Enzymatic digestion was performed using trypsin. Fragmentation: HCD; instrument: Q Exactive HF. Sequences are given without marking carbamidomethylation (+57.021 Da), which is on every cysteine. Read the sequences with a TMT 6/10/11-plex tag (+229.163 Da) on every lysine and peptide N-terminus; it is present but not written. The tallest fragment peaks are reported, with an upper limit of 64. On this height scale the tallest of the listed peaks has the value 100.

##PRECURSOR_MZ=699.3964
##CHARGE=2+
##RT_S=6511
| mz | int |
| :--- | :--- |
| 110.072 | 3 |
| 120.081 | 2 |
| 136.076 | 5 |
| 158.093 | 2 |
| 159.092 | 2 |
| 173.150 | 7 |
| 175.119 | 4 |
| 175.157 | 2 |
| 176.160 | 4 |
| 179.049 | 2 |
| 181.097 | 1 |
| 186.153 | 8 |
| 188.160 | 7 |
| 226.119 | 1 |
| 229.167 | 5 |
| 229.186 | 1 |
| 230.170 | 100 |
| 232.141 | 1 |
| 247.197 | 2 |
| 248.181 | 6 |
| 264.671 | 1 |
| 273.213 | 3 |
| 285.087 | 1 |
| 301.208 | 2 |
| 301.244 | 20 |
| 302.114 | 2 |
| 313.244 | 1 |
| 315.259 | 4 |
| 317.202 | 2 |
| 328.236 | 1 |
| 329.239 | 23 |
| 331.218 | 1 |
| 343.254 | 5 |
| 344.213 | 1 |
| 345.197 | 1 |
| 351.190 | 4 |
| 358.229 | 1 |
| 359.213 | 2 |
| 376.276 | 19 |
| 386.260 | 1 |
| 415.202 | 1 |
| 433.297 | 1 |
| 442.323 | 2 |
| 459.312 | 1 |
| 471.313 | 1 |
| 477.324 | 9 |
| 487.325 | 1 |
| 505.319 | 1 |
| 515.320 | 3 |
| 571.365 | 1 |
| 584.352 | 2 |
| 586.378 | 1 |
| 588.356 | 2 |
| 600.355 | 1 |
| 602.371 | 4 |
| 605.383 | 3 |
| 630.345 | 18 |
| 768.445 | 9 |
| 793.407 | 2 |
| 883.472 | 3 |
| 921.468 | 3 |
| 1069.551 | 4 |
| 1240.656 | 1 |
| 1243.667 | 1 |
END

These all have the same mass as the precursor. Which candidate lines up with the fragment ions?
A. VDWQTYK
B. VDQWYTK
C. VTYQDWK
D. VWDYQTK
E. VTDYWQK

Chosen: D (VWDYQTK). The b and y ions that match come to 5 for A, 5 for B, 3 for C, 11 for D and 3 for E.

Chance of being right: 99%
Assignments:
y1: 376.276
y2: 477.324
y3: 605.383
y4: 768.445
y5: 883.472
y6: 1069.551
b1: 329.239
b2: 515.320
b3: 630.345
b4: 793.407
b5: 921.468
y2-H2O: 459.312
y3-NH3: 588.356
a1: 301.244
a2: 487.325
Imm-Y: 136.076
Imm-W: 159.092
tag ion: 230.170